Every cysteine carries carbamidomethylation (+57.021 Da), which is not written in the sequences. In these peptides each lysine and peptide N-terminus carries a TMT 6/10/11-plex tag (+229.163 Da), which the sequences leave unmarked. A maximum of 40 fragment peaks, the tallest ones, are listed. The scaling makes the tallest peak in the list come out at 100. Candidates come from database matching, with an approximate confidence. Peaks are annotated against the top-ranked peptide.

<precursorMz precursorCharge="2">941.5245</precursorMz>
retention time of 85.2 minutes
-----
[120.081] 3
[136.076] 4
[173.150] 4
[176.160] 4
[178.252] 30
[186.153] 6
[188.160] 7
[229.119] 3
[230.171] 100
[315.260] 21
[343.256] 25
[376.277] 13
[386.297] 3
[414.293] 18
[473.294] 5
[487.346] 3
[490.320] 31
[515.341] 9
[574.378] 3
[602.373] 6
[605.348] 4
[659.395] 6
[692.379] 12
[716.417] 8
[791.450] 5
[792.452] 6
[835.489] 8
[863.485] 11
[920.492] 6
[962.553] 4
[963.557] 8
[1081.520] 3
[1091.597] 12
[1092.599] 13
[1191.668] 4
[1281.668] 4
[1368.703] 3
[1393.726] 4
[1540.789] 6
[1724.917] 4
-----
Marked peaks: 120.081 = imm F, 229.119 = internal VE, 230.171 = cleaved tag, 315.260 = a(1), 343.256 = b(1), 376.277 = y(1), 386.297 = a(2), 414.293 = b(2), 473.294 = y(2)-NH3, 487.346 = a(3), 490.320 = y(2), 515.341 = b(3), 574.378 = a(4), 602.373 = b(4), 605.348 = y(3), 659.395 = b(5), 692.379 = y(4), 716.417 = b(6), 791.450 = y(5), 835.489 = a(7), 863.485 = b(7), 920.492 = y(6), 962.553 = b(8), 1091.597 = b(9), 1092.599 = b(9) M+1
Peptide candidates: {"IATSGGFVEVSDNK": 0.99}
Elemental formula: C77[13C]8H138N18[15N]2O27 | Explained intensity: 78% | Cleavages seen: 13 of 13 | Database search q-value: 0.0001 | Species: Desulfitobacterium hafniense | Precursor neutral mass: 1881.034 Da

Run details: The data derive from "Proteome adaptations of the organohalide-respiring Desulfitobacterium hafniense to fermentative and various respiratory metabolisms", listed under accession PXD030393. The sample material stems from Desulfitobacterium hafniense DCB-2. Conditions of this sample: strain: DCB-2; material: cells; extract: OFF-Gel peptide fraction; fraction: 01. The peptides come from proteins digested with trypsin. The fragmentation method was HCD, and the measurements were made on Orbitrap Fusion Lumos.